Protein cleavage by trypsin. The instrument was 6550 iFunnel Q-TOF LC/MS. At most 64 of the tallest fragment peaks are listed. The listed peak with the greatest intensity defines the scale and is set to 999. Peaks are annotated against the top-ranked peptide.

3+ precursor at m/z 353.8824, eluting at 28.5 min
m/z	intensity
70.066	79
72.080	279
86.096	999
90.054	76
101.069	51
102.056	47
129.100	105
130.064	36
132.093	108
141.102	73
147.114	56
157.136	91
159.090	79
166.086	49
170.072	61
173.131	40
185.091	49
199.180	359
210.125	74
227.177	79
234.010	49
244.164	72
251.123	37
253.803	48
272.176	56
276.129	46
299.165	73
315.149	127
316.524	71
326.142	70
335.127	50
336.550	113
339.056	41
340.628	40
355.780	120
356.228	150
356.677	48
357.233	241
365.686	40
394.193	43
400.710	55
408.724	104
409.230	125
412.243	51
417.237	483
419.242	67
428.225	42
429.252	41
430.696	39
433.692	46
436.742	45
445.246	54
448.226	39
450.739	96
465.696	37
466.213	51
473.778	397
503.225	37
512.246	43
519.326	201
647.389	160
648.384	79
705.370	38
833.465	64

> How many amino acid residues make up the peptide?
The peptide is 8 residues long.

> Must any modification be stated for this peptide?
No, none to report.

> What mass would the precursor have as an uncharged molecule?
M = (m/z − 1.00728) × 3 = 1058.625 Da.

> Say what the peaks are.
147.114 -> y1, 244.164 -> y2, 519.326 -> y4, 647.389 -> y5, 833.465 -> y6, 417.237 -> y6^2, 473.778 -> y7^2, 227.177 -> b2, 408.724 -> y6-NH3^2, 199.180 -> a2, 428.225 -> int. LWQ, 70.066 -> imm(P), 86.096 -> imm(L/I), 159.090 -> imm(W)

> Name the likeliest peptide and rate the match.
ILWQFKPK [confident, 99%]

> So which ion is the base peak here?
The peak at m/z 86.096 belongs to imm(L/I), i.e. the immonium ion of leucine or isoleucine.

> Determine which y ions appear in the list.
y1, y2, y4, y5, y6 and y7.

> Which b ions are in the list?
b2.